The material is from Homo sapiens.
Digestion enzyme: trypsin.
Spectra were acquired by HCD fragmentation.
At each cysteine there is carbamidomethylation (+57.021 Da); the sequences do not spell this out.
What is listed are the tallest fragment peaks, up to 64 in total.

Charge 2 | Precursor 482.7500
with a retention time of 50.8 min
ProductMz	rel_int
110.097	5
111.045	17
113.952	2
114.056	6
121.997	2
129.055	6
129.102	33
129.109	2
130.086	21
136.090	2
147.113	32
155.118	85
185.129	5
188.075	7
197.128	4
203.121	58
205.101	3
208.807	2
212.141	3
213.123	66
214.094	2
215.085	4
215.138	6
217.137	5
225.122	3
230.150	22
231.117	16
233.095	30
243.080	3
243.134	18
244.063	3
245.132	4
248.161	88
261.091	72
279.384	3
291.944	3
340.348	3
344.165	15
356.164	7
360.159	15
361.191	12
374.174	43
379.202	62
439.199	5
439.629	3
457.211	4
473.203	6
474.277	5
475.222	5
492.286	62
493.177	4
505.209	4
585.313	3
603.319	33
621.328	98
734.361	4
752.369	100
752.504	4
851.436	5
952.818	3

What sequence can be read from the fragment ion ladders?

A precursor at m/z 482.7500 with charge 2+ means a neutral mass of 963.485 Da.

y ladder as read from the C-terminus, with water plus a proton (19.018) as the base:
y1 147.113: +128.095 = K
y2 248.161: +101.048 = T
y3 379.202: +131.041 = M
y4 492.286: +113.084 = L/I
y5 621.328: +129.042 = E
y6 752.369: +131.041 = M
y7 851.436: +99.067 = V
Subtract the last y ion from the whole peptide (MH+): 113.06 = A with the terminal +42.01

b ions read from the N-terminal end; the starting point is a proton (1.007):
b1 114.056: +113.049 = A with the terminal +42.01
b2 213.123: +99.067 = V
b3 344.165: +131.042 = M
b4 473.203: +129.038 = E

Result: [Acetyl]-AVMEIMTK, 963.477 Da (calculated). Note that the steps do not separate L from I.

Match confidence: 90%
Peak identities: y6 at 752.369, y5 at 621.328, y2 at 248.161, internal ME at 261.091, b2 at 213.123, y3 at 379.202, y4 at 492.286, internal VM-CO at 203.121, internal MEI at 374.174, y1-H2O at 129.102, y5-H2O at 603.319, y1 at 147.113, internal MT at 233.095, y2-H2O at 230.150, y1-NH3 at 130.086, internal EI at 243.134, internal VM at 231.117, b3 at 344.165, internal VME at 360.159, y3-H2O at 361.191, internal MEI-H2O at 356.164, b1 at 114.056, internal EI-CO at 215.138, b4 at 473.203, y4-H2O at 474.277, internal EIMT at 475.222, internal IM-CO at 217.137, y7 at 851.436, a2 at 185.129, y6-H2O at 734.361, internal IM at 245.132, internal MT-H2O at 215.085, internal MT-CO at 205.101, internal ME-H2O at 243.080, internal EI-H2O at 225.122